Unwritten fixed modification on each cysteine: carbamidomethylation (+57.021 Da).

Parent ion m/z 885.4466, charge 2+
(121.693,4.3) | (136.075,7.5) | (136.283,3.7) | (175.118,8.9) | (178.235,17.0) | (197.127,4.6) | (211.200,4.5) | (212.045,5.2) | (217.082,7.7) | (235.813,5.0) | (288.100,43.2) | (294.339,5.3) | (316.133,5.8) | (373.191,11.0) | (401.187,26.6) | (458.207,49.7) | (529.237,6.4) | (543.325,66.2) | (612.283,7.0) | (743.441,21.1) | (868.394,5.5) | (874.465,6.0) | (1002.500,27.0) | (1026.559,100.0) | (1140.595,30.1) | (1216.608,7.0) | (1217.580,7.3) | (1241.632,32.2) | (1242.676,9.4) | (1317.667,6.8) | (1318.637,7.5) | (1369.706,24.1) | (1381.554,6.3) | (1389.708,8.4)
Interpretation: [Formyl]-QMLGATNPADSLPGTIR (fairly high)
Chemical formula: C74H124N22O26S | Error: +0.5 ppm | Explained intensity: 73% | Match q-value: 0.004 | Neutral mass: 1768.879 Da | Residues the ladder does not order: Q1-M2, P8-D10, S11-L12, P13-I16
Peaks accounted for: 175.118 -> y1 +R, 543.325 -> y5, 743.441 -> y7 +SL, 1026.559 -> y10 +PAD, 1140.595 -> y11 +N, 1241.632 -> y12 +T, 1369.706 -> y14 +GA, 288.100 -> b2 +[Formyl]-QM, 401.187 -> b3 +L, 458.207 -> b4 +G, 529.237 -> b5 +A, 612.283 -> b6-H2O, 373.191 -> a3

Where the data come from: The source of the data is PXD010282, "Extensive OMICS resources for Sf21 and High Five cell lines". The study's record names Spodoptera frugiperda and Trichoplusia ni. Recorded for this sample: strain: High Five; material: cells; extract: tryptic peptides, high pH reversed-phase prefractionated; method: MaxQuant Andromeda peak list, HCD FTMS. Digestion of the proteins employed trypsin. Fragment m/z values are singly charged equivalents where a charge could be assigned, and as recorded otherwise.